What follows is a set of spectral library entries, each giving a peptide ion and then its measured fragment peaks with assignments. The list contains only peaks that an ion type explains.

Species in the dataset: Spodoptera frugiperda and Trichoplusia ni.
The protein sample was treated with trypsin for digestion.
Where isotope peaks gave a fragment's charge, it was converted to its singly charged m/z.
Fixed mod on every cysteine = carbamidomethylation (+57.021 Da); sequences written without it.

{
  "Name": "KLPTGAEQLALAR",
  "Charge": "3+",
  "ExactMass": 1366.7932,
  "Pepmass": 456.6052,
  "mz_array": [825.449, 697.389, 671.418, 654.391, 584.268, 568.347, 543.359, 430.277, 359.241, 246.155, 175.119],
  "intensity_array": [336, 95, 117, 111, 94, 103, 459, 1000, 257, 132, 356],
  "ann": ["b8", "b7", "y6", "y6-NH3", "internal PTGAEQ", "b6", "y5", "y4", "y3", "y2", "y1"]
}
Conf.: 0.99

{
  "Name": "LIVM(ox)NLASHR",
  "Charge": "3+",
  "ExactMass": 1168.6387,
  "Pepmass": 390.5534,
  "mz_array": [844.408, 780.415, 697.375, 680.353, 587.324, 583.333, 470.247, 422.708, 399.210, 361.154, 326.244, 312.179, 227.176, 199.181, 175.120],
  "intensity_array": [226, 301, 953, 127, 44, 314, 1000, 64, 576, 198, 41, 139, 174, 691, 392],
  "ann": ["y7", "y7-CH4SO", "y6", "y6-NH3", "b5", "y5", "y4", "y7++", "y3", "internal VM(ox)N", "b3", "y2", "b2", "a2", "y1"]
}
Conf.: 0.99

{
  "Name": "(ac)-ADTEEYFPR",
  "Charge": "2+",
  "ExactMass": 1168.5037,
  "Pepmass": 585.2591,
  "mz_array": [1056.467, 1038.452, 941.432, 840.387, 822.380, 711.346, 693.334, 588.212, 582.303, 576.255, 570.203, 475.169, 459.173, 441.162, 422.156, 419.241, 402.215, 360.141, 346.126, 330.127, 328.113, 312.119, 302.135, 272.172, 259.092, 255.146, 241.082, 231.098, 229.082, 217.082, 213.087, 203.102, 199.072, 189.087, 175.119, 158.092, 136.076, 120.081],
  "intensity_array": [174, 174, 407, 821, 118, 1000, 87, 91, 746, 22, 18, 19, 127, 206, 17, 437, 23, 52, 25, 130, 133, 324, 81, 505, 79, 131, 24, 81, 148, 54, 77, 77, 143, 166, 119, 11, 27, 51],
  "ann": ["y8", "y8-H2O", "y7", "y6", "y6-H2O", "y5", "y5-H2O", "b5", "y4", "p-H2O++", "b5-H2O", "internal DTEE", "b4", "b4-H2O", "internal EEY", "y3", "y3-NH3", "internal TEE", "internal DTE", "b3", "internal DTE-H2O", "b3-H2O", "a3", "y2", "internal EE", "y2-NH3", "internal EE-H2O", "internal TE", "b2", "internal DT", "internal TE-H2O", "internal TE-CO", "internal DT-H2O", "internal DT-CO", "y1", "y1-NH3", "immonium Y", "immonium F"]
}
Conf.: 0.99

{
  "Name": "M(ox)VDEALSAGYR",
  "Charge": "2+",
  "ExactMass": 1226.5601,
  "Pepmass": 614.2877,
  "mz_array": [1080.532, 981.465, 964.446, 963.458, 866.438, 848.426, 737.395, 666.358, 562.220, 553.273, 536.249, 491.181, 466.241, 427.183, 395.204, 362.139, 316.115, 298.141, 247.111, 245.078, 219.117, 183.114, 175.119],
  "intensity_array": [130, 1000, 31, 46, 280, 66, 340, 277, 32, 312, 10, 43, 71, 22, 53, 87, 38, 28, 134, 21, 495, 21, 34],
  "ann": ["y10", "y9", "y9-NH3", "y9-H2O", "y8", "y8-H2O", "y7", "y6", "b5", "y5", "y5-NH3", "b4", "y4", "b4-CH4SO", "y3", "b3", "internal DEA", "b3-CH4SO", "b2", "internal DE", "a2", "b2-CH4SO", "y1"]
}
Conf.: 0.99